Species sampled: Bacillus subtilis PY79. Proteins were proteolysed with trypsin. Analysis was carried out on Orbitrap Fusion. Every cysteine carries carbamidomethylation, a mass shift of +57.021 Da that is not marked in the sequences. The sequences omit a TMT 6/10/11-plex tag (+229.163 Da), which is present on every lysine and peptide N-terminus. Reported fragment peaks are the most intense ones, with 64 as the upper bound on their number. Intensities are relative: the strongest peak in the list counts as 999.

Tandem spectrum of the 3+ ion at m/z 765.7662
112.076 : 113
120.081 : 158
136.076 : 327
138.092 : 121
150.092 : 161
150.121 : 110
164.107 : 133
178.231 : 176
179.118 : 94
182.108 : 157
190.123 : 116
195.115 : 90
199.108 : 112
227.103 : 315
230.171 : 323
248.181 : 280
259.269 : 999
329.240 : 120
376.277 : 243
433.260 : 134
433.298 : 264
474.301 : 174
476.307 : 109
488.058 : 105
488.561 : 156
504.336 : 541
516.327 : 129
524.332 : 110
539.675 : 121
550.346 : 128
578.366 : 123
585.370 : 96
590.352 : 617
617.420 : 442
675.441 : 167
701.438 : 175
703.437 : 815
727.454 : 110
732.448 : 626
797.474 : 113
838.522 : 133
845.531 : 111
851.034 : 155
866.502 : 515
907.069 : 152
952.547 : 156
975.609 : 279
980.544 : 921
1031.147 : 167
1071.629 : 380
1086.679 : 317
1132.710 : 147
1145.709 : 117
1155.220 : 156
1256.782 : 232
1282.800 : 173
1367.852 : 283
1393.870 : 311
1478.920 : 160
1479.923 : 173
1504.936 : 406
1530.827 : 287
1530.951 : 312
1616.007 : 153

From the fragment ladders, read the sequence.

The uncharged mass of the precursor at m/z 765.7662 (3+) is 2294.277 Da.

y series (read from the C-terminus; start 19.018, water plus a proton):
y1 376.277: +357.259 = K(+229.16)
y2 433.298: +57.021 = G
y3 504.336: +71.038 = A
y4 617.420: +113.084 = L/I
y5 732.448: +115.028 = D
y6 845.531: +113.083 = L/I
y8 1071.629: +226.098 = maybe E + P; order not shown
Whole peptide (MH+) minus the last y ion: 1223.66 = a gap, left open

Take a proton (1.007) as the start and read the b series from the N-terminus:
b1 329.240: +328.233 = V with the terminal +229.16
b2 476.307: +147.067 = F
b3 590.352: +114.045 = N
b4 703.437: +113.085 = L/I
b5 866.502: +163.065 = Y
b6 980.544: +114.042 = N

Between the cleavages of b 980.544 and y 1071.629, by the precursor mass: 244.12 = maybe F + P, or L/I + M; order not shown

So far the sequence reads VFNLYN<gap 244.12><gap 226.098>LDLAGK, with masses in place of the unread parts. Read L as L or I.

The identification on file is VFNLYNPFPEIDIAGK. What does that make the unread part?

Gap 244.12 -> PF (244.121)
Gap 226.098 -> PE (226.095)
Total: 2294.272 Da calculated, 2294.277 Da from the precursor.

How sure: almost certain
Fragment ions: 120.08 (F immonium); 136.08 (Y immonium); 230.17 (intact tag); 329.24 (b1); 376.28 (y1); 433.30 (y2); 476.31 (b2); 504.34 (y3); 590.35 (b3); 617.42 (y4); 675.44 (a4); 703.44 (b4); 732.45 (y5); 845.53 (y6); 866.50 (b5); 952.55 (a6); 980.54 (b6); 1071.63 (y8)